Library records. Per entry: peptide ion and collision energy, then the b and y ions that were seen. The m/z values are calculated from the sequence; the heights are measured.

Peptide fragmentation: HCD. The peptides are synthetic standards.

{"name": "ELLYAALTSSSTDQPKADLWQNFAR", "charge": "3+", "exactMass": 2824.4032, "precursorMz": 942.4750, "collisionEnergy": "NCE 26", "x": [175.119, 243.134, 356.218, 393.224, 507.267, 519.281, 590.318, 635.326, 661.356, 673.354, 737.383, 774.440, 794.897, 821.405, 845.421, 888.937, 932.453, 934.489, 975.969, 1026.493, 1049.516, 1083.035, 1118.553, 1120.553, 1154.072, 1235.604, 1292.146, 1345.701, 1473.760], "relInt": [11, 73, 40, 3, 5, 9, 9, 4, 18, 11, 6, 11, 4, 7, 6, 12, 23, 18, 63, 100, 7, 74, 80, 6, 89, 58, 21, 21, 6], "annotation": ["y1", "b2", "b3", "y3", "y4", "b4", "b5", "y5", "b6", "y11²⁺", "y12²⁺", "b7", "y13²⁺", "y6", "y14²⁺", "y15²⁺", "y16²⁺", "y7", "y17²⁺", "y18²⁺", "y8", "y19²⁺", "y20²⁺", "y9", "y21²⁺", "y22²⁺", "y23²⁺", "y11", "y12"]}

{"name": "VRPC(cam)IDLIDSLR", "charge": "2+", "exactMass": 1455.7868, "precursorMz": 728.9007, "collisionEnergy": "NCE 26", "x": [175.119, 256.177, 375.235, 601.316, 679.366, 716.430, 741.371, 1082.566, 1201.625, 1282.682], "relInt": [36, 39, 94, 58, 19, 46, 60, 100, 69, 25], "annotation": ["y1", "b2", "y3", "y10²⁺", "y11²⁺", "y6", "b6", "b9", "y10", "b11"]}

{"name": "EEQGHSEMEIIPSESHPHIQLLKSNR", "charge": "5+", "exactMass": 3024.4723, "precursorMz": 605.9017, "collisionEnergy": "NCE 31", "x": [175.119, 252.648, 259.092, 309.190, 365.732, 376.194, 399.157, 402.575, 448.262, 464.677, 477.272, 486.303, 504.289, 520.286, 529.198, 549.297, 554.833, 581.648, 585.740, 603.359, 617.373, 619.343, 668.263, 671.889, 715.405, 730.457, 779.926, 797.306, 823.442, 858.516, 861.443, 871.968, 928.346, 928.510, 971.600, 1057.389, 1108.659, 1170.473, 1205.711], "relInt": [1, 1, 1, 1, 1, 2, 1, 2, 1, 1, 1, 2, 3, 1, 2, 6, 2, 100, 1, 15, 3, 7, 1, 2, 4, 2, 5, 1, 11, 3, 1, 15, 1, 1, 1, 6, 1, 4, 2], "annotation": ["y1", "y4²⁺", "b2", "y5²⁺", "y6²⁺", "y3", "b7²⁺", "y10³⁺", "y11³⁺", "b8²⁺", "y12³⁺", "y8²⁺", "y4", "y13³⁺", "b9²⁺", "y14³⁺", "y9²⁺", "y15³⁺", "b10²⁺", "y10²⁺", "y5", "y16³⁺", "b6", "y11²⁺", "y12²⁺", "y6", "y13²⁺", "b7", "y14²⁺", "y7", "y22³⁺", "y15²⁺", "b8", "y16²⁺", "y8", "b9", "y9", "b10", "y10"]}

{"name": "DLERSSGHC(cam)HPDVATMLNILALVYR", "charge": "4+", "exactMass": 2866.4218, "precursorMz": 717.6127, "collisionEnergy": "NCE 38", "x": [175.119, 229.118, 338.182, 437.251, 464.530, 497.553, 521.232, 521.722, 550.335, 554.914, 590.252, 621.372, 638.778, 696.292, 711.998, 734.456, 745.348, 745.826, 781.344, 831.868, 847.540, 882.406, 897.388, 953.930, 961.583, 1010.952, 1042.437, 1074.667, 1179.496], "relInt": [35, 6, 14, 21, 5, 4, 2, 2, 38, 3, 9, 100, 2, 39, 2, 82, 3, 19, 30, 28, 11, 5, 29, 15, 16, 31, 5, 3, 15], "annotation": ["y1", "b2", "y2", "y3", "b12³⁺", "b13³⁺", "b14³⁺", "b9²⁺", "y4", "b15³⁺", "b10²⁺", "y5", "b11²⁺", "b12²⁺", "b19³⁺", "y6", "b7", "b13²⁺", "b14²⁺", "b15²⁺", "y7", "b8", "b16²⁺", "b17²⁺", "y8", "b18²⁺", "b9", "y9", "b10"]}

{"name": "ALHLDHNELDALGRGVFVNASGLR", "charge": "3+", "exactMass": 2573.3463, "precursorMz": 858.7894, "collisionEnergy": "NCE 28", "x": [175.119, 322.187, 435.271, 550.298, 615.299, 617.337, 687.357, 708.907, 766.421, 801.400, 822.963, 863.473, 887.484, 944.505, 1013.035, 1070.548, 1072.056, 1127.090, 1158.554, 1195.620], "relInt": [13, 100, 24, 32, 6, 8, 11, 53, 5, 8, 9, 8, 6, 24, 49, 56, 36, 43, 20, 8], "annotation": ["y1", "b3", "b4", "b5", "b11²⁺", "y6", "b6", "y14²⁺", "y15²⁺", "b7", "y16²⁺", "y8", "y17²⁺", "y18²⁺", "y19²⁺", "y20²⁺", "b20²⁺", "y21²⁺", "b10", "y22²⁺"]}